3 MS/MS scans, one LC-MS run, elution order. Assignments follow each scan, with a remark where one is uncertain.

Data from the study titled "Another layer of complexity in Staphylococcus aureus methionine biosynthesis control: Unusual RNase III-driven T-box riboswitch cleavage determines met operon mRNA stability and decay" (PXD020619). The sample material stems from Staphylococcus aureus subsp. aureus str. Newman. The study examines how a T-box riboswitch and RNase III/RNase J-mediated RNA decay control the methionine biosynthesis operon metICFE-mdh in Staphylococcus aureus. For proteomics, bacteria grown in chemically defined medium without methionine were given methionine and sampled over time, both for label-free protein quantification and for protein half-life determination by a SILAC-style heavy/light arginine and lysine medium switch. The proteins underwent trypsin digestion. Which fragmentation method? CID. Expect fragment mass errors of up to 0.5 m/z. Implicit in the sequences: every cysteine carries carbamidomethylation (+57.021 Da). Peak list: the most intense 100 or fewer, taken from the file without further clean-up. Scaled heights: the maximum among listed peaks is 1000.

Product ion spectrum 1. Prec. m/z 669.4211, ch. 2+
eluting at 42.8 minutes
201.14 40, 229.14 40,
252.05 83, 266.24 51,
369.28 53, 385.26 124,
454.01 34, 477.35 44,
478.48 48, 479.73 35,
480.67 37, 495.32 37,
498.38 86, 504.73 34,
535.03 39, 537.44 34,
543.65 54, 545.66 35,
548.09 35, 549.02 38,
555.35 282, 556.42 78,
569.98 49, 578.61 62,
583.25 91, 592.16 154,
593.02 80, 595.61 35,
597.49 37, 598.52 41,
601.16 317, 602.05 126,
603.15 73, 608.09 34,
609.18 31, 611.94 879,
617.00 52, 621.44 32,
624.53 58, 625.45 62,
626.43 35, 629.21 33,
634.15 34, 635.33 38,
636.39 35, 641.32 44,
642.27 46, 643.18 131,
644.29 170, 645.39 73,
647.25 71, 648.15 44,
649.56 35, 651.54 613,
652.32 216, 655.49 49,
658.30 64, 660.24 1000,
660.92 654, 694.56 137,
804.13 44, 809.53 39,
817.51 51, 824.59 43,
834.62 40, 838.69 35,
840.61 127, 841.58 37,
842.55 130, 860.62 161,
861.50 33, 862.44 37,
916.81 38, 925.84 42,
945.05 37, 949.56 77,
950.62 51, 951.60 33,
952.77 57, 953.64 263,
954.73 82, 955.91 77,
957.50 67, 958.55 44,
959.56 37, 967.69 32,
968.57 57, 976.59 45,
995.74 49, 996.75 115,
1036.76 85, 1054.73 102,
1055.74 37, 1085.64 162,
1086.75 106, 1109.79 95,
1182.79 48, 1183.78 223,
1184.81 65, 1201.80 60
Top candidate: DILK(+8)R(+10)PVITEK(+8) [very high, 99%]
PTMs: a heavy SILAC label on K4, a heavy SILAC label on R5 and a heavy SILAC label on K11; Bonds covered: 10 of 10; From protein: Large ribosomal subunit protein uL23 (rplW, A6QJ90); Location: 5-15
Assigned peaks:
  660.24 precursor-H2O++
  611.94 y10++
  555.35 y9++
  953.64 b8
  1183.78 b10
  860.62 y7
  694.56 y6
  842.55 y7-H2O
  840.61 b7
  385.26 y3
  996.75 y8
  1054.73 b9
  1109.79 y9
  498.38 y4
  1036.76 b9-H2O
  954.73 b8 isotope
  1184.81 b10 isotope
  266.24 y2-H2O
  478.48 b4
  201.14 a2
  229.14 b2
  597.49 y5
  1055.74 b9 isotope
  841.58 b7 isotope
  861.50 y7 isotope

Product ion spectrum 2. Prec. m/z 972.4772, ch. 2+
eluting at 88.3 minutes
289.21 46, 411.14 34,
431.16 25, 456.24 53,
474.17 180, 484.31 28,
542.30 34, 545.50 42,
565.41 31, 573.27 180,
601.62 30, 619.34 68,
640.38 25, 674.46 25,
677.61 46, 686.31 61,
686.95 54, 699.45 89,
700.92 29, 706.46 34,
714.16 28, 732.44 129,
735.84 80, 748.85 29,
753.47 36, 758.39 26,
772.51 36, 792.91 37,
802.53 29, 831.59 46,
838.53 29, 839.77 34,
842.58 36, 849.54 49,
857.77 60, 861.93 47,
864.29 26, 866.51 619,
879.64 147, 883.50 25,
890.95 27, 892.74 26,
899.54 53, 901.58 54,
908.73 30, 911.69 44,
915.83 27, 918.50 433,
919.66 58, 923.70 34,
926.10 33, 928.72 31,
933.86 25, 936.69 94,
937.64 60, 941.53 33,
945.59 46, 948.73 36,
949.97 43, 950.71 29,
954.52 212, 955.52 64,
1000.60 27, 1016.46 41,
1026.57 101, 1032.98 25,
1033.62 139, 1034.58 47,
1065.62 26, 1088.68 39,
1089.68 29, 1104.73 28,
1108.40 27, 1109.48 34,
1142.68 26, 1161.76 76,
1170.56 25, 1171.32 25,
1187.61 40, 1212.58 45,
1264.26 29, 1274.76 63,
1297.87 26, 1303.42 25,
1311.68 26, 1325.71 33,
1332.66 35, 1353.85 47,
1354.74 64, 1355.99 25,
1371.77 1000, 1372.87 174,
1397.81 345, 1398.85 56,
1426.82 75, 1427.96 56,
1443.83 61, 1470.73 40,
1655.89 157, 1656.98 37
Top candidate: (+26)-ADFNVPLKDGEITNDNR [high, 85%]; alternatively other [very low, 15%]
PTMs: an acetaldehyde adduct on the N-terminus; Bonds covered: 10 of 16; From protein: Phosphoglycerate kinase (pgk, A6QF82); Location: 20-36
Assigned peaks:
  1371.77 y12
  866.51 y15++
  918.50 y8
  474.17 b4
  573.27 b5
  1372.87 y12 isotope
  1655.89 b15
  1033.62 y9
  732.44 y6
  1026.57 b9
  1426.82 b13
  619.34 y5
  1354.74 y12-NH3
  1274.76 y11
  919.66 y8 isotope
  1427.96 b13 isotope
  456.24 b4-H2O
  1034.58 y9 isotope
  289.21 y2
  1212.58 b11
  911.69 b8
  1016.46 y9-NH3
  1470.73 y13
  1656.98 b15 isotope
  1325.71 b12
  1065.62 b10-H2O

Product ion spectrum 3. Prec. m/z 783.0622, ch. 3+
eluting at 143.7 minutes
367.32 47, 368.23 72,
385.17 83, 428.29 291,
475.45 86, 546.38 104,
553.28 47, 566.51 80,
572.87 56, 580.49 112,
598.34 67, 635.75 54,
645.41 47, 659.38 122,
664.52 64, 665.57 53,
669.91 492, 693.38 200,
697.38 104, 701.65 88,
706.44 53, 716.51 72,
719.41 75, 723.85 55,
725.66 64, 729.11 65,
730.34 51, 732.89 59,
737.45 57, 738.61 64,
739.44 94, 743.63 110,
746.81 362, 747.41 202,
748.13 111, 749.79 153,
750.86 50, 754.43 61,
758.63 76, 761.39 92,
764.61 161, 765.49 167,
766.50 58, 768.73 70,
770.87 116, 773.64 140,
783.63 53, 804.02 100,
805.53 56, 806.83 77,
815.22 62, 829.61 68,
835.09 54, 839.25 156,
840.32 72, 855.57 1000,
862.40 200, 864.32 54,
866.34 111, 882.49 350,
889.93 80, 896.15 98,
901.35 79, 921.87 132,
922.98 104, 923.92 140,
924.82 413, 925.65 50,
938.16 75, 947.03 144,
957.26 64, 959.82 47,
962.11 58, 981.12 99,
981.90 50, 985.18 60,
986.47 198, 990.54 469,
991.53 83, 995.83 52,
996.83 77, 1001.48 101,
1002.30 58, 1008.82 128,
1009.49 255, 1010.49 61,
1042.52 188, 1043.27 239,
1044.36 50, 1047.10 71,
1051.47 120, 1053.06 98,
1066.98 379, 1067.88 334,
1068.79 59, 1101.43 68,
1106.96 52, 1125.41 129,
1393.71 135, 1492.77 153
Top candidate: (+26)-DLLSEYDFPGDDVPVIAGSALK [moderate, 80%]; alternatively other [very low, 20%]
Assigned peaks:
  855.57 y9
  669.91 y14++
  990.54 y19++
  746.81 b13++
  882.49 y17++
  428.29 y9++
  1009.49 b8
  747.41 b6
  862.40 b7
  1492.77 b13
  947.03 y18++
  1393.71 b12
  659.38 y7
  743.63 y15++
  697.38 b12++
  546.38 y6
  475.45 y5
  758.63 y8
  719.41 a6
  368.23 b3
  1047.10 y20++
  1010.49 b8 isotope